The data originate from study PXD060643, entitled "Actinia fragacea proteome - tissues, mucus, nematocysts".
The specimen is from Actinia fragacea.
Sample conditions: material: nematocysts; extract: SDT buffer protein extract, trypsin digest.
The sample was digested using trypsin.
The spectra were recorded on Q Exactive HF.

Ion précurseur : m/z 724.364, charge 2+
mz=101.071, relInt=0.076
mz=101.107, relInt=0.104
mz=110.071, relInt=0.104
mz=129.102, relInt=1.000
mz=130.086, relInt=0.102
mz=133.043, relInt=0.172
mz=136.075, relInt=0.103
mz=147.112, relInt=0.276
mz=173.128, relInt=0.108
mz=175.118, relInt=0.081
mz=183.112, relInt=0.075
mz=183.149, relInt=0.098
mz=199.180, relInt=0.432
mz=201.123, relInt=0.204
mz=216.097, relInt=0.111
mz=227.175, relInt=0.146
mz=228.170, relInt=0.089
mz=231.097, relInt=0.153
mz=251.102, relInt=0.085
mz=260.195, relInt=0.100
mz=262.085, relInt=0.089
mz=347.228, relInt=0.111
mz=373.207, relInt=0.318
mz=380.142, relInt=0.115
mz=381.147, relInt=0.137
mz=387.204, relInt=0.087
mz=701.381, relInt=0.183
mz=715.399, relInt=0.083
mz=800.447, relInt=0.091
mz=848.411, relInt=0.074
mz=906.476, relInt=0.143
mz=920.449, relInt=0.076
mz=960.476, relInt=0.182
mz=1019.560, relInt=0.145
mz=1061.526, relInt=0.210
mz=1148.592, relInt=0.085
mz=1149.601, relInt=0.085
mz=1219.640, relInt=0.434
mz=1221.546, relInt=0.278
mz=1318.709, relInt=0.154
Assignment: IIC(+57.02)TC(+57.02)VTNLPEK (prob. 0.90)
PTMs: carbamidomethylation on C3 and carbamidomethylation on C5
Share of listed intensity explained: 53%
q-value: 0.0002
Observed mass: 1446.713 Da
Identified fragments: 101.107 immonium K, 129.102 y1-H2O, 130.086 y1-NH3, 133.043 immonium C(cam), 147.112 y1, 199.180 a2, 227.175 b2, 373.207 y3, 387.204 b3, 701.381 y6, 800.447 y7, 960.476 y8, 1061.526 y9, 1221.546 y10